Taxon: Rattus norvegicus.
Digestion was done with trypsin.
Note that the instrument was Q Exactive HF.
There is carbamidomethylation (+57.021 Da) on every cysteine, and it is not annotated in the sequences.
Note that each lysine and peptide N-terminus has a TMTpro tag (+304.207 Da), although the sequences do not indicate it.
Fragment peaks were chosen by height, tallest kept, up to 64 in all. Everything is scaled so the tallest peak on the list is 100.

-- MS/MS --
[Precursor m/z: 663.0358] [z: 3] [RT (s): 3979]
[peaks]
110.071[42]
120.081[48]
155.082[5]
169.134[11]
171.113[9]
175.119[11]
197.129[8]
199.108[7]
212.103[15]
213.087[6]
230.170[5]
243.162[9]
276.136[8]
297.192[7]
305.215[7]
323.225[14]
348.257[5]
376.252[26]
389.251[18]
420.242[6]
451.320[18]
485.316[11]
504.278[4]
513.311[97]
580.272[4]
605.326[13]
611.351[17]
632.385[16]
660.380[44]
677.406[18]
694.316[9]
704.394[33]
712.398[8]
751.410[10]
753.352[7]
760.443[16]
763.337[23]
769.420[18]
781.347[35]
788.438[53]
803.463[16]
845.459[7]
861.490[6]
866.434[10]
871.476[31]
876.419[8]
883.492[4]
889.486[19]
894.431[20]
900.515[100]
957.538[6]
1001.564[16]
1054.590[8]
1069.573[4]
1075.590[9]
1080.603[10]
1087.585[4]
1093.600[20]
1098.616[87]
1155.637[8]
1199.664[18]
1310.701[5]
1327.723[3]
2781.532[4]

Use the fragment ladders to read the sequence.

Taking the precursor at m/z 663.0358 with its charge of 3+, we get a neutral mass of 1986.086 Da.

Here is the y series, read from the C-terminus and starting from water plus a proton (19.018):
y1 175.119: +156.101 = R
y3 389.251: +214.132 = perhaps L/I + T (order unknown)
y4 504.278: +115.027 = D
y5 605.326: +101.048 = T
y6 704.394: +99.068 = V
y7 803.463: +99.069 = V
y8 900.515: +97.052 = P
y9 1001.564: +101.049 = T
y10 1098.616: +97.052 = P
y11 1199.664: +101.048 = T
y12 1327.723: +128.059 = Q
From the last y ion to the intact peptide (MH+): 659.37 = an unassigned stretch

For the b series, read from the N-terminus and start from a proton (1.007):
b1 376.252: +375.245 = A with the terminal +304.21
b2 513.311: +137.059 = H
b3 660.380: +147.069 = F
b4 788.438: +128.058 = Q
b5 889.486: +101.048 = T
b7 1087.585: +198.099 = perhaps P + T (order unknown)

These singly charged ions give only part of the sequence: AHFQTPTPVVTD[gap 214.132]R.

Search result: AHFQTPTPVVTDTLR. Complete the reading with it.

TL accounts for the 214.132 gap (calc. 214.132).
Calculated mass 1986.086 Da; observed 1986.086 Da.

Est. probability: 0.99
Interpreted peaks:
110.07: imm. H
120.08: imm. F
169.13: internal-PV-CO
171.11: internal-TP-CO
175.12: y1
197.13: internal-PV
199.11: internal-TP
276.14: internal-FQ
305.22: whole tag
348.26: a1
376.25: b1
389.25: y3
485.32: a2
504.28: y4
513.31: b2
605.33: y5
632.39: a3
660.38: b3
704.39: y6
760.44: a4
788.44: b4
803.46: y7
861.49: a5
871.48: b5-H2O
883.49: y8-NH3
889.49: b5
900.52: y8
1001.56: y9
1069.57: b7-H2O
1080.60: y10-H2O
1087.59: b7
1098.62: y10
1199.66: y11
1310.70: y12-NH3
1327.72: y12
Apparently also in the isolation window: DCNSLPGGLGTCK, 3+, precursor 663.01. Ions: y1 451.32, b2 580.27, y2 611.35, b3 694.32, y3 712.40, y4 769.42, b4 781.35, b5 894.43, y8 1093.60